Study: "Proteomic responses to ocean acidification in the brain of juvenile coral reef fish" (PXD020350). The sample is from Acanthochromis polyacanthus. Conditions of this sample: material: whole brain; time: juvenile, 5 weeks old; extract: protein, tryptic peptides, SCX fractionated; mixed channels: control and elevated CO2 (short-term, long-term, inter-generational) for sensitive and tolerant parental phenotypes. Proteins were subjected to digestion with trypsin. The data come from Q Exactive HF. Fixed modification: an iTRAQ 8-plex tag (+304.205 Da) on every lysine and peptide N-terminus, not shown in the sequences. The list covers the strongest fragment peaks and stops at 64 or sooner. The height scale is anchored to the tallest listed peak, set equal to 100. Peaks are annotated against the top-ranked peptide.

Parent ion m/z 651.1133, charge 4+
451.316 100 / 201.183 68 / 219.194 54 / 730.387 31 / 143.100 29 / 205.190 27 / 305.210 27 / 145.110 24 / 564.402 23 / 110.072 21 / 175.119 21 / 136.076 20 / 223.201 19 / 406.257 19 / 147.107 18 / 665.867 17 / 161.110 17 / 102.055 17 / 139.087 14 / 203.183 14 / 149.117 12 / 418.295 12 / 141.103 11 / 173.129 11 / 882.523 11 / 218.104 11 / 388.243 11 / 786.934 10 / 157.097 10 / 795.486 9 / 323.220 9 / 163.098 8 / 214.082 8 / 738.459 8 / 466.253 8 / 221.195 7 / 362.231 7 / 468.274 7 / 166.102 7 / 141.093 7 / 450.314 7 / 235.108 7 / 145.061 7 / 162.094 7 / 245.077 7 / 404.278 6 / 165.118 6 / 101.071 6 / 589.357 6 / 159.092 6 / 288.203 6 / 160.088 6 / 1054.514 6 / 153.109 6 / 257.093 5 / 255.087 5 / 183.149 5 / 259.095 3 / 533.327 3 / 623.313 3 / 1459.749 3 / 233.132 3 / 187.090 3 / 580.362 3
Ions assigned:
101.07  imm Q
102.06  imm E
305.21  tag ion
406.26  b1+
451.32  y1+
564.40  y2+
665.87  b9++
730.39  b10++
738.46  y4+
786.93  b11++
795.49  y5+
882.52  y6+
1459.75  b10+
What it could be:
* TPIRQDSLDELFSGSSLK: near certain
Mods: only the fixed ones; Calculated monoisotopic mass: 2600.4271 Da; Error: -1.2 ppm; Bonds covered: 9 of 17; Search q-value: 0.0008; Source protein: m7GpppX diphosphatase (A0A3Q1F615); Location: 113-130; Protein's organism: Acanthochromis polyacanthus